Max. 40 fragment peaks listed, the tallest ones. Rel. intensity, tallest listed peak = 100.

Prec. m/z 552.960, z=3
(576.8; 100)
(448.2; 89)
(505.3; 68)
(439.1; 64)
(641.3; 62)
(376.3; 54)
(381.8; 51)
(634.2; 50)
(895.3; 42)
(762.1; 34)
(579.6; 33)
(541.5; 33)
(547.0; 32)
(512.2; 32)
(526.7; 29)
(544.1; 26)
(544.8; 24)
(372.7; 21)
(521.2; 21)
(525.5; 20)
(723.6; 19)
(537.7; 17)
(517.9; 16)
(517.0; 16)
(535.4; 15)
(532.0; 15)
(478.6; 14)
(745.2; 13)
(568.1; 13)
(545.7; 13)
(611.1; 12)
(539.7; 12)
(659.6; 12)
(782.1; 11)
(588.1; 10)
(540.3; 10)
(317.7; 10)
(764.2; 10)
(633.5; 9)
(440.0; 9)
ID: (tmt)-FSAC(cam)SLQEEK(tmt) [firm]
Molecular formula: C66[13C]8H119N15[15N]2O23S
Calculated mass: 1655.8595 Da
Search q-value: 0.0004
Observed mass: 1655.858 Da
Order taken from the database: F1-S5
Assigned peaks: 376.3: y1; 505.3: y2; 634.2: y3; 317.7: y3^2+; 762.1: y4; 381.8: y4^2+; 782.1: b5; 895.3: b6; 448.2: b6^2+; 512.2: b7^2+; 576.8: b8^2+; 439.1: b6-18^2+; 547.0: precursor-18^3+

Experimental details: Sample source (organism): Mus musculus. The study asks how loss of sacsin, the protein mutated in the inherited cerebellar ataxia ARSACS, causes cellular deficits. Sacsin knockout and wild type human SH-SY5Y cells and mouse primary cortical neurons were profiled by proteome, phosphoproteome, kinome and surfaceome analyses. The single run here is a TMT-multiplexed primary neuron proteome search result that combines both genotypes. The protein sample was treated with trypsin for digestion. Fragmented using CID. MS2 resolution: low (0.5 m/z tolerance).